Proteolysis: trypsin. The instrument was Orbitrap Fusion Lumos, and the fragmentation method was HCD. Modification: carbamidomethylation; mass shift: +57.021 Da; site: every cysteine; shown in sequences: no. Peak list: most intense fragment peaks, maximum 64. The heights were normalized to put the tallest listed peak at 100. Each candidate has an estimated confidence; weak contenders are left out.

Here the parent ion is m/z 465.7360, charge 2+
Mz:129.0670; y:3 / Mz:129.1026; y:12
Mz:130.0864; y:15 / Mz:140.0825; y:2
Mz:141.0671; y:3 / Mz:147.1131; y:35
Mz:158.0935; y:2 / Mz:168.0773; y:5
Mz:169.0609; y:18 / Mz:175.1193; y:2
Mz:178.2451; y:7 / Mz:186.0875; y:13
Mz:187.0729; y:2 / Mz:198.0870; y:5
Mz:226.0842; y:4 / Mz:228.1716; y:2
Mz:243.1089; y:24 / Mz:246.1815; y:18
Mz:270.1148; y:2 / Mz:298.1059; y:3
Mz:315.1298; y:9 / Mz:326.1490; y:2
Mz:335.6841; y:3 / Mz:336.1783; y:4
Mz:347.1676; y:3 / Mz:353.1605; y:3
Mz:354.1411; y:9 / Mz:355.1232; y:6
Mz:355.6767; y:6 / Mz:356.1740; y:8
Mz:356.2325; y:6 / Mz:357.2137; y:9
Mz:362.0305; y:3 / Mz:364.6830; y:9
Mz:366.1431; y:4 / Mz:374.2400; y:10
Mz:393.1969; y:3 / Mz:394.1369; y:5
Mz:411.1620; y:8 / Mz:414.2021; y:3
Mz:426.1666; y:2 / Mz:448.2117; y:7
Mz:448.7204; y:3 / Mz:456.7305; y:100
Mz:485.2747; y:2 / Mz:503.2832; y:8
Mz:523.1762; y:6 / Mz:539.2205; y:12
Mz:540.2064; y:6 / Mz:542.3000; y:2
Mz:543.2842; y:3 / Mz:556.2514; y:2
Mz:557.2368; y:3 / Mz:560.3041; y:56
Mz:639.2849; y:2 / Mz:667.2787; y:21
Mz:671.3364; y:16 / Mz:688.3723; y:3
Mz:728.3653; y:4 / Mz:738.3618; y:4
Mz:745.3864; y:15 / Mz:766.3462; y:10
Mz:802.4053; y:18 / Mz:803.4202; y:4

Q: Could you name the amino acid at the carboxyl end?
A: It is lysine (K).

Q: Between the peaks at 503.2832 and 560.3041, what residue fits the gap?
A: The two peaks differ by 57.0209; this matches glycine (G), residue mass 57.0215.

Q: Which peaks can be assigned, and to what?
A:
* 129.1026 = y1-H2O
* 130.0864 = y1-NH3
* 147.1131 = y1
* 158.0935 = a2
* 168.0773 = b2-H2O
* 169.0609 = b2-NH3
* 186.0875 = b2
* 187.0729 = int(GE)
* 226.0842 = b3-NH3
* 228.1716 = y2-H2O
* 243.1089 = b3
* 246.1815 = y2
* 315.1298 = int(QGE)
* 335.6841 = y6-H2O 2+
* 353.1605 = b4-H2O
* 354.1411 = b4-NH3
* 356.2325 = y3-H2O
* 357.2137 = y3-NH3
* 364.6830 = y7-NH3 2+
* 374.2400 = y3
* 393.1969 = y8-NH3 2+
* 411.1620 = b5-NH3
* 414.2021 = int(GEQV)
* 456.7305 = precursor-H2O 2+
* 485.2747 = y4-H2O
* 503.2832 = y4
* 539.2205 = b6-H2O
* 540.2064 = b6-NH3
* 557.2368 = b6
* 560.3041 = y5
* 667.2787 = b7-H2O
* 671.3364 = y6-NH3
* 728.3653 = y7-NH3
* 745.3864 = y7
* 766.3462 = b8-H2O
* 802.4053 = y8

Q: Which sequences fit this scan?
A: QGGQGEQVK (prob. 0.99)